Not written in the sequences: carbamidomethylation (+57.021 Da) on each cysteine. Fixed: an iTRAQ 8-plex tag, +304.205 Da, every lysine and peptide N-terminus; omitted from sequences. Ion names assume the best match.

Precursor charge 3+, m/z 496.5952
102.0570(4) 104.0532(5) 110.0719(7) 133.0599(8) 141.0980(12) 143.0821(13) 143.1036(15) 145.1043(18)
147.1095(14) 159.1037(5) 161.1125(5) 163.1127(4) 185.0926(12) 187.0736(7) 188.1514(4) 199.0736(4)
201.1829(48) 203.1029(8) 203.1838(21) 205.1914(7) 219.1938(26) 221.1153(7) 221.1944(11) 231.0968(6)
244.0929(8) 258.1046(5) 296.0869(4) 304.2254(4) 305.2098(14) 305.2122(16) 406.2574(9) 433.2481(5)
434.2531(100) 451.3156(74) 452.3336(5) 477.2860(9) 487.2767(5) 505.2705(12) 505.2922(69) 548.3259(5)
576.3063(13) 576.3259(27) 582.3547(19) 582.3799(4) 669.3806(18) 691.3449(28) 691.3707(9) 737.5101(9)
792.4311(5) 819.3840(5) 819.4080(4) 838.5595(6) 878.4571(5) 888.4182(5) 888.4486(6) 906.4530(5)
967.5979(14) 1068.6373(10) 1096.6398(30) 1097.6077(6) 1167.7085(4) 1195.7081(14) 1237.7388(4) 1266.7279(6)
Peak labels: y1+ 451.3156 | y2+ 582.3547 | y3+ 669.3806 | b1+ 434.2531 | b2+ 505.2922 | b3+ 576.3259 | b4+ 691.3449 | b5+ 819.4080 | b6+ 906.4530 | b2-H2O+ 487.2767 | b6-H2O+ 888.4182 | a1+ 406.2574 | a3+ 548.3259 | int AA 143.0821 | int DQ 244.0929 | int AAD 258.1046 | Imm-M 104.0532 | cleaved tag 305.2098
ID: EAADQSMK
Probability: 99%
Modifications: only the fixed ones
Calculated monoisotopic mass: 1486.7911 Da
Mass error: -18.3 ppm
Share of listed intensity explained: 47%

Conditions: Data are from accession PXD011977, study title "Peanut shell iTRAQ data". The biological material was derived from Arachis hypogaea. Sample details: run type: fraction series; material: shell; extract: high-pH reversed-phase peptide fraction; itraq channels: mixed treatment conditions. Digestion protease: trypsin. Spectra were acquired on TripleTOF 5600.